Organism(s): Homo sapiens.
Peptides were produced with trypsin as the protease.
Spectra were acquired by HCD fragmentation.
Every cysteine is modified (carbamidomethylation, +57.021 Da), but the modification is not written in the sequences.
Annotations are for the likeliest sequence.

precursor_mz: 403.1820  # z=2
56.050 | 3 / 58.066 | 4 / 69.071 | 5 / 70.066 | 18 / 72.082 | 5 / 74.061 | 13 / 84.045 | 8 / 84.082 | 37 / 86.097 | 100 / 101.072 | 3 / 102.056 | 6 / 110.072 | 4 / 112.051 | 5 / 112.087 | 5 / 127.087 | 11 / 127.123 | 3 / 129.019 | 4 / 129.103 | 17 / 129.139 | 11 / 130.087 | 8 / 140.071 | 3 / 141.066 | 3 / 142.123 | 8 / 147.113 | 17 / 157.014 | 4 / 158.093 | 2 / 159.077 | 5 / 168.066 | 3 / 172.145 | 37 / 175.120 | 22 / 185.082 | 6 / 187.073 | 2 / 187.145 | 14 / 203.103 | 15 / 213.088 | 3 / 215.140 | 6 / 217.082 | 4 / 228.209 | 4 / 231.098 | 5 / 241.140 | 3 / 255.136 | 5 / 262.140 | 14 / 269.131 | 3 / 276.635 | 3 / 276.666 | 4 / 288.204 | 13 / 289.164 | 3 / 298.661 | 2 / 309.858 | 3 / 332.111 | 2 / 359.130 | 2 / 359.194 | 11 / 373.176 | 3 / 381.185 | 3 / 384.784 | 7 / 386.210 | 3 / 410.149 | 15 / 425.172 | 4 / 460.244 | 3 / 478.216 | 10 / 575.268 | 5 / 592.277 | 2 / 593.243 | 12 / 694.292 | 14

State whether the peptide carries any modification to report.
Negative.

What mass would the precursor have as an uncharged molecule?
804.349 Da, calculated as (m/z − 1.00728) × 2.

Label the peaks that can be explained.
mz,ion
147.113,y1
262.140,y2
359.194,y3
460.244,y4
575.268,y5
231.098,b2
129.103,y1-H2O
130.087,y1-NH3
213.088,b2-H2O
74.061,a1
203.103,a2
70.066,imm. P
84.045,imm. E-H2O
84.082,imm. K-NH3
102.056,imm. E

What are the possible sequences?
TEDTPDK
Assignment confidence: 99%

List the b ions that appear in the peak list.
b2.